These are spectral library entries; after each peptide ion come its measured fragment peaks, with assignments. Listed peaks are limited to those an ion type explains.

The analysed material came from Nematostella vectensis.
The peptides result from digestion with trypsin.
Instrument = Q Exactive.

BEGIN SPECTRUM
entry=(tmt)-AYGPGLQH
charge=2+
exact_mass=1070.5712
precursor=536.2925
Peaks
101.071,14 <imm. Q>
110.071,69 <imm. H>
136.075,2 <imm. Y>
155.081,2 <internal-GP>
156.076,100 <y1>
212.102,1 <internal-GPG>
230.169,17 <intact tag>
242.149,1 <internal-LQ>
266.123,8 <y2-H2O>
267.108,22 <y2-NH3>
268.164,1 <internal-PGL>
273.211,7 <a1>
284.134,2 <y2>
301.206,19 <b1>
396.223,2 <internal-PGLQ>
436.274,5 <a2>
464.269,20 <b2>
493.295,2 <a3>
521.290,30 <b3>
527.777,4 <p-NH3²⁺>
534.266,1 <y5-NH3>
551.290,2 <y5>
618.341,2 <b4>
647.368,8 <a5>
675.363,64 <b5>
760.451,33 <a6>
788.446,27 <b6>
888.509,6 <a7>
898.493,1 <b7-H2O>
916.505,12 <b7>
END SPECTRUM
Probability correct: 99%

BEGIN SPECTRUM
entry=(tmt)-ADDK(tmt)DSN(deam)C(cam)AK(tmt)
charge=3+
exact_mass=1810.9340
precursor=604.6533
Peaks
230.169,100 <intact tag>
273.211,4 <a1>
301.206,11 <b1>
376.274,24 <y1>
416.232,16 <b2>
447.311,6 <y2>
607.341,28 <y3>
683.318,7 <b8²⁺>
924.425,5 <y6>
1003.543,44 <b5>
1205.601,42 <b7>
1281.683,28 <y7>
1396.709,11 <y8>
1511.729,6 <y9>
END SPECTRUM
Probability correct: 98%

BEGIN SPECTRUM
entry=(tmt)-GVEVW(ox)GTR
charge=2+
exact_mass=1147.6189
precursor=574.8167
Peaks
102.055,3 <imm. E>
112.087,10 <imm. R-NH3>
158.092,20 <y1-NH3>
175.118,61 <y1>
230.169,71 <intact tag>
259.139,6 <y2-NH3>
259.196,4 <a1>
287.191,12 <b1>
316.160,4 <y3-NH3>
333.187,3 <y3>
358.264,9 <a2>
386.258,10 <b2>
487.307,10 <a3>
515.300,54 <b3>
517.249,4 <y4-H2O>
565.809,100 <p-H2O²⁺>
586.374,11 <a4>
614.368,36 <b4>
616.316,8 <y5-H2O>
634.328,11 <y5>
763.369,5 <y6>
816.441,9 <b5>
873.462,6 <b6>
END SPECTRUM
Probability correct: 90%